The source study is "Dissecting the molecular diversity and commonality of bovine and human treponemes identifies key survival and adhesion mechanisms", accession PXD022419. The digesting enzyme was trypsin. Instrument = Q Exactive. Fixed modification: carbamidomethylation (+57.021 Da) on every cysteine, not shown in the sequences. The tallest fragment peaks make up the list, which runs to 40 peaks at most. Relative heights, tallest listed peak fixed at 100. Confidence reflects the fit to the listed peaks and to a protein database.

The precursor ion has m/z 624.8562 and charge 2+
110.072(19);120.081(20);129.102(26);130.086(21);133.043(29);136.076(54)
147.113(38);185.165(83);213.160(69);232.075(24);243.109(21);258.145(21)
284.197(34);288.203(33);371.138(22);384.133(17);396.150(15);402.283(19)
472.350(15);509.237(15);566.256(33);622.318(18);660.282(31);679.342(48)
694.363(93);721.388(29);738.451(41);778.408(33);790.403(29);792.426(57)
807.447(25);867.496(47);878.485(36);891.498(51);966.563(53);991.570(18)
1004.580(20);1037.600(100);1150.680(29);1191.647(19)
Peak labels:
- imm H, 110.072
- b3, 258.145
- y2, 288.203
- y6, 694.363
- y7, 807.447
- y8, 878.485
- y9, 991.570
Ranking:
1. TGVIALPHGDLR - 0.90
PTMs: none; Formula: C55H93N17O16; Calculated monoisotopic mass: 1247.6986 Da; Precursor error: -0.6 ppm; Matched intensity: 17%; Cleavages seen: 5 of 11; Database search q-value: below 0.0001; From protein: Queuine tRNA-ribosyltransferase (tgt, A0A0B7GVY5); Observed mass: 1247.698 Da
Likely also present: VLAVEHEILVK (2+, m/z 625.38): y1 147.113, b2 213.160, b3 284.197, y4 472.350, y6 738.451, b7 778.408, y7 867.496, b8 891.498, y8 966.563, b9 1004.580, y9 1037.600, y10 1150.680